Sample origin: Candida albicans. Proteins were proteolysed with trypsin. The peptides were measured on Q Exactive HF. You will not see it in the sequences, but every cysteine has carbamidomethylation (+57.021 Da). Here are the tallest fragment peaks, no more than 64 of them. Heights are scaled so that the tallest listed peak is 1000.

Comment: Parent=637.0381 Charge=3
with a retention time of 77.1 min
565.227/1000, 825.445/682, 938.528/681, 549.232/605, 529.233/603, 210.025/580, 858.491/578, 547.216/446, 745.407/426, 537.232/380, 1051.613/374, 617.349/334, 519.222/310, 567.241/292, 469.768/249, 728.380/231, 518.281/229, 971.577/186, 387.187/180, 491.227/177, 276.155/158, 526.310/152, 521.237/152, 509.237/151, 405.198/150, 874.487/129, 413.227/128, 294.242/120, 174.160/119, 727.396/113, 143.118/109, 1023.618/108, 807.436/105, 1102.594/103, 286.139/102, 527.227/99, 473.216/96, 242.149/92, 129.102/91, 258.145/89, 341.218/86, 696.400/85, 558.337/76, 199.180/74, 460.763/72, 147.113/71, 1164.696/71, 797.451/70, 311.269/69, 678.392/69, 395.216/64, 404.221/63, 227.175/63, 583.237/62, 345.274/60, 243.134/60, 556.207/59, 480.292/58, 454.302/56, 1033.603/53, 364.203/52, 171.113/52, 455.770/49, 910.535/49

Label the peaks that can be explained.
825.45 b_7, 938.53 b_8, 858.49 y_7, 745.41 y_6, 1051.61 b_9, 617.35 y_5, 469.77 b_8++, 728.38 y_6-NH3, 518.28 y_4, 971.58 y_8, 387.19 y_3-H2O, 276.16 y_2, 526.31 b_9++, 405.20 y_3, 413.23 b_7++, 727.40 y_6-H2O, 1023.62 a_9, 807.44 b_7-H2O, 242.15 int IQ, 129.10 y_1-H2O, 258.15 y_2-H2O, 341.22 int IQV, 696.40 b_6, 199.18 int LL-CO, 460.76 b_8-H2O++, 147.11 y_1, 1164.70 b_10, 797.45 a_7, 678.39 b_6-H2O, 404.22 b_7-H2O++, 227.18 int LL, 243.13 b_2, 480.29 b_4-H2O, 454.30 int LIQV, 1033.60 b_9-H2O, 364.20 y_6-H2O++, 910.54 a_8

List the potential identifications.
1. ELRVPTELLIQVIEEK, 99%

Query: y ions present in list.
y1, y2, y3, y4, y5, y6, y7 and y8.

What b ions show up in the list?
b2, b6, b7, b8, b9 and b10.